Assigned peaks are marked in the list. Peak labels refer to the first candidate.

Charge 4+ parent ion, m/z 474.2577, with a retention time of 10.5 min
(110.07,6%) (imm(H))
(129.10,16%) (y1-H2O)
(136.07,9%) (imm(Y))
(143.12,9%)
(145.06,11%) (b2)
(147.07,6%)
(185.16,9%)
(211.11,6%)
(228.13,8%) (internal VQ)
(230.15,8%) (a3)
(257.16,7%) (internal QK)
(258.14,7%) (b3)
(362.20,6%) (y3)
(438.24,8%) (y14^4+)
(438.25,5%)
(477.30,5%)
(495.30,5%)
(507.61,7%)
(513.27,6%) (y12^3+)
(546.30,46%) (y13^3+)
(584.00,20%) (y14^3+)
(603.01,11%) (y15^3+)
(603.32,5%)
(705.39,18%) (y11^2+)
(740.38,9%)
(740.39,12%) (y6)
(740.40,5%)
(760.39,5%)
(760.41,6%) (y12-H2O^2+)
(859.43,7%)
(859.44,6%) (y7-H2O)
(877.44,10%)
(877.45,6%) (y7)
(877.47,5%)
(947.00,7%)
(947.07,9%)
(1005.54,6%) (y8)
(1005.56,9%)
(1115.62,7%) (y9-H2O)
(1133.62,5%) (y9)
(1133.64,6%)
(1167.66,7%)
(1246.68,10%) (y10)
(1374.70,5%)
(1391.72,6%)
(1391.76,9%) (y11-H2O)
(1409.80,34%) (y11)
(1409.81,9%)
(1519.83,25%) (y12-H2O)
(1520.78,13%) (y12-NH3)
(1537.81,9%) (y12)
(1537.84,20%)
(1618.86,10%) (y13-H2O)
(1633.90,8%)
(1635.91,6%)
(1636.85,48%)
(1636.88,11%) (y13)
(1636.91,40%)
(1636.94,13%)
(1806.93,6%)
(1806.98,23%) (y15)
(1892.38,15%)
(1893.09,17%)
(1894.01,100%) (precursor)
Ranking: {"SGIVQYLQKHSYKNTK": "99%"}
Cleavages seen: 11 of 15
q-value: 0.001
Protein's organism: Homo sapiens
Order not fixed by the main ion series: S11-K13, N14-K16

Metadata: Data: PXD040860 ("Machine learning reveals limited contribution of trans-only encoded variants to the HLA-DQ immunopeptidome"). Sample species: Homo sapiens. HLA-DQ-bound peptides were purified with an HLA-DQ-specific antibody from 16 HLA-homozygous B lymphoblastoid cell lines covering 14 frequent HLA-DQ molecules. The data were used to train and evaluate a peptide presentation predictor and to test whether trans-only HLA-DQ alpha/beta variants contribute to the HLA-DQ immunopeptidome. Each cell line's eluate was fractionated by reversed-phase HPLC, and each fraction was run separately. Conditions of this sample: run type: fraction series; strain: IHW09060; material: HLA-homozygous B lymphoblastoid cells; medium: RPMI with 15% fetal bovine serum and sodium pyruvate; extract: HLA-DQ-bound peptides (SPVL3 antibody affinity eluate); fraction: RP-HPLC fraction 20. There was no protease digestion in this experiment. Acquisition was done on TripleTOF 5600.